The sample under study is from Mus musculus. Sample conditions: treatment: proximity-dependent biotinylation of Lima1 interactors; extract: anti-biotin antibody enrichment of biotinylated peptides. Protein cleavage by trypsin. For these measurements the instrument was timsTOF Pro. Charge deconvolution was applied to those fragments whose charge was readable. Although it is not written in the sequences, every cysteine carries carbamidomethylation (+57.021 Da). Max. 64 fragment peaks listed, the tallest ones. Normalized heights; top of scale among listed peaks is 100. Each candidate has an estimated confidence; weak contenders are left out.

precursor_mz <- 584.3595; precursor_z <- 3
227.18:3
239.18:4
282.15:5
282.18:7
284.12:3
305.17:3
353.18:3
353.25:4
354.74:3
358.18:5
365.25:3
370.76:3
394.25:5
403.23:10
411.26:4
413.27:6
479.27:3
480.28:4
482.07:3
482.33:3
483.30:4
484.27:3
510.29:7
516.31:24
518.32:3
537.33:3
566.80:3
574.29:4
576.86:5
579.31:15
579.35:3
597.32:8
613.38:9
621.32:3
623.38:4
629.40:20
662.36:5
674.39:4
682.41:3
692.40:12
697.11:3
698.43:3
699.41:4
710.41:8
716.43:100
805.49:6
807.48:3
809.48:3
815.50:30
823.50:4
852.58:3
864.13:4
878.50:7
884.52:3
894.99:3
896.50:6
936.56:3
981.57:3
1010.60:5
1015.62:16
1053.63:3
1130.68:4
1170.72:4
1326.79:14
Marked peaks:
403.23	y3
516.31	y4
629.40	y5
716.43	y6
815.50	y7
1015.62	y9
613.38	y11²⁺
1326.79	y12
227.18	b2
623.38	b6
823.50	b8
936.56	b9
698.43	y6-H2O
699.41	y6-NH3
805.49	b8-H2O
411.26	int. PISL
413.27	int. ISLV
510.29	int. PTTPI
597.32	int. PTTPIS
ID: ILPTTPISLVSLIVER
Certainty: almost certain, 99%
Runners-up: -
Calculated monoisotopic mass: 1750.0604 Da
Error: -2.1 ppm
From protein: Non-SMC condensin I complex, subunit G (Ncapg, E9PWG6)
Neutral mass: 1750.057 Da
Order taken from the database: P3-T4, V14-R16